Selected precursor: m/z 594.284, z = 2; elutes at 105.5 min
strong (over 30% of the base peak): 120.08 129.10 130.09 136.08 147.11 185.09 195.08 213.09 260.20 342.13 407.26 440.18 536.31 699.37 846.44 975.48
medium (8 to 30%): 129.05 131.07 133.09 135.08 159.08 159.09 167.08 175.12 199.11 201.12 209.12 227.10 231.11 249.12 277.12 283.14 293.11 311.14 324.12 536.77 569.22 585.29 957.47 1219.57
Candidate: DPEFYEFLK - almost certain, 99%
Formula: C58H78N10O17
Monoisotopic mass: 1186.5546 Da
Backbone bonds with an ion: 8 of 8
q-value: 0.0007
From protein: Nucleolar complex protein 2 homolog (AXG93_3233s1090, A0A176WB25)
Residues: 89-97
Species: Marchantia polymorpha
Measured neutral mass: 1186.553 Da
Stretches of unproven order: none
Identified fragments:
147.11 → y1
260.20 → y2
407.26 → y3
536.31 → y4
699.37 → y5
846.44 → y6
975.48 → y7
536.77 → y8++
213.09 → b2
342.13 → b3
129.10 → y1-H2O
130.09 → y1-NH3
957.47 → y7-H2O
195.08 → b2-H2O
324.12 → b3-H2O
185.09 → a2
199.11 → int. PE-CO
227.10 → int. PE
249.12 → int. EF-CO
277.12 → int. EF
283.14 → int. FY-CO
293.11 → int. YE
311.14 → int. FY
440.18 → int. EFY
569.22 → int. EFYE
120.08 → imm(F)
136.08 → imm(Y)

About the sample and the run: This one is from Marchantia polymorpha. The proteins had been digested by trypsin. Spectra were recorded on Orbitrap Exploris 480 using HCD fragmentation.